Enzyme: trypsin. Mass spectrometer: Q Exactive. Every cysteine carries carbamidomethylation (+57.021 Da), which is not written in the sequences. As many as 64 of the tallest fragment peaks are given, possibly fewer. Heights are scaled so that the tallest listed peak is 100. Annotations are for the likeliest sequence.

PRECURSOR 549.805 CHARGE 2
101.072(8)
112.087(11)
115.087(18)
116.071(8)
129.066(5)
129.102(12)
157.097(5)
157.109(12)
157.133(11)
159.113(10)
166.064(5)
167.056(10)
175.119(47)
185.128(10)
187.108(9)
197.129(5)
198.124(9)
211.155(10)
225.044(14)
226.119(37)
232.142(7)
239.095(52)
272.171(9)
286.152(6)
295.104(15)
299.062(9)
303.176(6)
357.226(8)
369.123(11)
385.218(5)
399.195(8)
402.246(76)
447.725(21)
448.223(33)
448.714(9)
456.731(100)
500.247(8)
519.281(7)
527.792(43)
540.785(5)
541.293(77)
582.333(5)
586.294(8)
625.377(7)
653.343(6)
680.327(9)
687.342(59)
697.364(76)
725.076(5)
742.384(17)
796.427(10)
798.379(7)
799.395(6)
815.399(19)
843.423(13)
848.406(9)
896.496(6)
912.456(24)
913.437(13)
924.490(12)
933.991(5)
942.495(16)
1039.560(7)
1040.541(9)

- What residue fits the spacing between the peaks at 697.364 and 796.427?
  Here the gap is 99.063, a match for valine (V) with its residue mass of 99.068.

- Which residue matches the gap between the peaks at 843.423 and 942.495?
  Gap 99.072: valine (V), residue mass 99.068.

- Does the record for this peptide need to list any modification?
  No, none.

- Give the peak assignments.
  * 175.119 = y1
* 303.176 = y2
* 402.246 = y3
* 742.384 = y6
* 843.423 = y7
* 942.495 = y8
* 357.226 = b3
* 582.333 = b5
* 697.364 = b6
* 796.427 = b7
* 924.490 = b8
* 157.109 = y1-H2O
* 286.152 = y2-NH3
* 385.218 = y3-NH3
* 500.247 = y4-NH3
* 680.327 = b6-NH3
* 896.496 = a8
* 541.293 = parent-NH3++
* 101.072 = immonium Q
* 112.087 = immonium R-NH3

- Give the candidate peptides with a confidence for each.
  RVTPQDVQR
Probability: 99%

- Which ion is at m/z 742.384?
  m/z 742.384 represents y6, namely the last 6 residues (PQDVQR), charge 1+.

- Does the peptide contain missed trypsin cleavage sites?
  1 altogether: after R1.

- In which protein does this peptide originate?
  N-acetyl-gamma-glutamyl-phosphate reductase (argC, A0AAW9CWT7, Burkholderia thailandensis), residues 221 to 229.